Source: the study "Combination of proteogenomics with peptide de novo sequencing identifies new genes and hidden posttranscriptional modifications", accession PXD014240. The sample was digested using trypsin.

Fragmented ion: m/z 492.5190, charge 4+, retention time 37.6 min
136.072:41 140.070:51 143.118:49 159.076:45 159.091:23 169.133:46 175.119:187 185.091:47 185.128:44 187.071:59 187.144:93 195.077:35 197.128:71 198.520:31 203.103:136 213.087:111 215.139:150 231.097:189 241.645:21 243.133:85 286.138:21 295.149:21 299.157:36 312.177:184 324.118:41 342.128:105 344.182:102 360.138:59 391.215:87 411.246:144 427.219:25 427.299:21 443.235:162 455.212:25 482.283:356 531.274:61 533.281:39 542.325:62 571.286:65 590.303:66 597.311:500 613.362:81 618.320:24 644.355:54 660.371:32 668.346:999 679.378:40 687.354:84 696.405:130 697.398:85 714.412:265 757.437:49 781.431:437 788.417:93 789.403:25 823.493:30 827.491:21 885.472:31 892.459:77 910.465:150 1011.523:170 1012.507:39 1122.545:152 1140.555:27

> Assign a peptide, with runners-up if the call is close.
- KKVADATIETEIADAVHR, probability 99%

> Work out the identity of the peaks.
159.08 internal AD-CO, 175.12 y1, 185.13 internal IA, 187.07 internal AD, 187.14 internal TI-CO, 197.13 internal TI-H2O, 203.10 internal ET-CO, 213.09 internal ET-H2O, 215.14 internal TI, 231.10 internal ET, 241.65 y4++, 243.13 internal IE, 286.14 internal VAD, 295.15 y2-NH3, 299.16 y5++, 312.18 y2, 342.13 internal ETE-H2O, 344.18 internal TIE, 360.14 internal ETE, 391.22 y7++, 411.25 y3, 427.30 b4, 482.28 y4, 542.33 b5, 597.31 y5, 613.36 b6, 618.32 y11-H2O++, 668.35 y6, 696.41 b7-H2O, 697.40 b7-NH3, 714.41 b7, 781.43 y7, 827.49 b8, 892.46 y8-H2O, 910.47 y8, 1011.52 y9, 1122.55 y10-H2O, 1140.56 y10
Probably co-isolated: KFVVGEEPGTWAR (3+, m/z 492.59): 533.28 y4, 590.30 y5, 660.37 b6, 687.35 y6